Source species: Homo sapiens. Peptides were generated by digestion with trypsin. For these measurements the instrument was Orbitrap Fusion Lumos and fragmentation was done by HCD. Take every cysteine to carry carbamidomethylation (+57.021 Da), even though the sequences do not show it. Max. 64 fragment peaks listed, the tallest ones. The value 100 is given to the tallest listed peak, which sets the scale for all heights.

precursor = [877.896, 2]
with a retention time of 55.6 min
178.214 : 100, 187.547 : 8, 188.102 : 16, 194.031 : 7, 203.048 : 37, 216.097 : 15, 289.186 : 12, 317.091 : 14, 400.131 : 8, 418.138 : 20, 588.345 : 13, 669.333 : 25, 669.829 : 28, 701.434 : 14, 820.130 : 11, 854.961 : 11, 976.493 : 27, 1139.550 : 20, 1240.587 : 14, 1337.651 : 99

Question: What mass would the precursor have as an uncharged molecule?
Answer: The value is 1753.777 Da, the product of (m/z − 1.00728) and 2.

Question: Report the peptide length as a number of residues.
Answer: The peptide has 14 residues.

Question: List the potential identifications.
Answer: [Acetyl]-CNTPTYCDLGK[GG]AAK (prob. 99%)

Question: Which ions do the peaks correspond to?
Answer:
| m/z | ion |
|---|---|
| 188.10 | internal NT-CO |
| 203.05 | b1 |
| 216.10 | internal NT |
| 289.19 | y3 |
| 317.09 | b2 |
| 400.13 | b3-H2O |
| 418.14 | b3 |
| 588.35 | y5 |
| 669.33 | y11(2+) |
| 669.83 | y11(2+) 13C |
| 701.43 | y6 |
| 976.49 | y8 |
| 1139.55 | y9 |
| 1240.59 | y10 |
| 1337.65 | y11 |

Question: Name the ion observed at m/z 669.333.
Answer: The peak at m/z 669.333 belongs to y11(2+), i.e. the last 11 residues (PTYCDLGKAAK), charge 2+.

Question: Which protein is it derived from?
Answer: Non-selective voltage-gated ion channel VDAC3 (VDAC3, Q9Y277), residues 2 to 15.

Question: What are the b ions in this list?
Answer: b1, b2 and b3.